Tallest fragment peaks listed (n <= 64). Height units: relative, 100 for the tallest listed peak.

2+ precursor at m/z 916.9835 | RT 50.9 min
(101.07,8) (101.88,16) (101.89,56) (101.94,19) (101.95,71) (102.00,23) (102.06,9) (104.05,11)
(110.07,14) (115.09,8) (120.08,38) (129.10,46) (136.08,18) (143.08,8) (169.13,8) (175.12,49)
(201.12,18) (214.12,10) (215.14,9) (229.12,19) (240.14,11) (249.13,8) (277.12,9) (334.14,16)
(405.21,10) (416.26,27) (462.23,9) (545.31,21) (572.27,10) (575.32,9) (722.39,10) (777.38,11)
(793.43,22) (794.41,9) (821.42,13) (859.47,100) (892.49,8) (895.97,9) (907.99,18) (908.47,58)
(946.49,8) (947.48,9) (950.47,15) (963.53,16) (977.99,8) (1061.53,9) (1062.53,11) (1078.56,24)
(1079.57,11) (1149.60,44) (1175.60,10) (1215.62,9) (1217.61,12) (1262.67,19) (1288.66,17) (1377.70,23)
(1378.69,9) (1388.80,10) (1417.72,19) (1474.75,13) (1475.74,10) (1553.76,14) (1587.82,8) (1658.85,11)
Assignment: DLIGSLQREFEEAVAR
Confidence in the match: 0.99
Runners-up: -
Modifications: none | Elemental formula: C79H129N23O27 | Calculated monoisotopic mass: 1831.9428 Da | Mass error: +5.2 ppm | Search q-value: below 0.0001 | Protein match: Oxidoreductase, 2-nitropropane dioxygenase family (DVU_2064, Q72AD3) | Protein's organism: Nitratidesulfovibrio vulgaris | Neutral mass: 1831.952 Da
Ion assignments:
(101.07,8)(Q immonium) (101.88,16)(unassigned) (101.89,56)(unassigned) (101.94,19)(unassigned) (101.95,71)(unassigned) (102.00,23)(unassigned) (102.06,9)(E immonium) (104.05,11)(unassigned)
(110.07,14)(unassigned) (115.09,8)(unassigned) (120.08,38)(F immonium) (129.10,46)(unassigned) (136.08,18)(unassigned) (143.08,8)(unassigned) (169.13,8)(unassigned) (175.12,49)(y1)
(201.12,18)(a2) (214.12,10)(unassigned) (215.14,9)(unassigned) (229.12,19)(b2) (240.14,11)(unassigned) (249.13,8)(unassigned) (277.12,9)(unassigned) (334.14,16)(unassigned)
(405.21,10)(unassigned) (416.26,27)(y4) (462.23,9)(unassigned) (545.31,21)(y5) (572.27,10)(unassigned) (575.32,9)(unassigned) (722.39,10)(unassigned) (777.38,11)(unassigned)
(793.43,22)(unassigned) (794.41,9)(b14++) (821.42,13)(y7) (859.47,100)(y15++) (892.49,8)(unassigned) (895.97,9)(unassigned) (907.99,18)(parent-H2O++) (908.47,58)(parent-NH3++)
(946.49,8)(unassigned) (947.48,9)(unassigned) (950.47,15)(y8) (963.53,16)(unassigned) (977.99,8)(unassigned) (1061.53,9)(unassigned) (1062.53,11)(unassigned) (1078.56,24)(unassigned)
(1079.57,11)(unassigned) (1149.60,44)(unassigned) (1175.60,10)(unassigned) (1215.62,9)(unassigned) (1217.61,12)(y10-NH3) (1262.67,19)(unassigned) (1288.66,17)(b11) (1377.70,23)(unassigned)
(1378.69,9)(unassigned) (1388.80,10)(unassigned) (1417.72,19)(b12) (1474.75,13)(y13-NH3) (1475.74,10)(unassigned) (1553.76,14)(unassigned) (1587.82,8)(b14) (1658.85,11)(b15)
Probably mixed in: LGSAQDIADAVAFLASER, 2+, precursor 917.47. Ions: 462.23 -> y4, 572.27 -> b6, 575.32 -> y5, 722.39 -> y6, 793.43 -> y7, 892.49 -> y8, 963.53 -> y9, 1078.56 -> y10, 1149.60 -> y11, 1377.70 -> y13

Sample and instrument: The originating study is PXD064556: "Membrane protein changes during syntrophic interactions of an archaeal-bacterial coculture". The study's record names Nitratidesulfovibrio vulgaris str. Hildenborough and Methanococcus maripaludis S2. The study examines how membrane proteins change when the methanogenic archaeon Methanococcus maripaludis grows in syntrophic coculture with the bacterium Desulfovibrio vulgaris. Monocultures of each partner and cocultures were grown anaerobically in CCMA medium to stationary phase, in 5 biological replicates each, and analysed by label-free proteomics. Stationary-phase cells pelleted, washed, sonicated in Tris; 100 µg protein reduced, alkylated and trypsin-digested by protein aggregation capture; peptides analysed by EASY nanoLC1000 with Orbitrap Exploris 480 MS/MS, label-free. The protease here was trypsin. Fragmentation was carried out by HCD, with Orbitrap Exploris 480 as the instrument.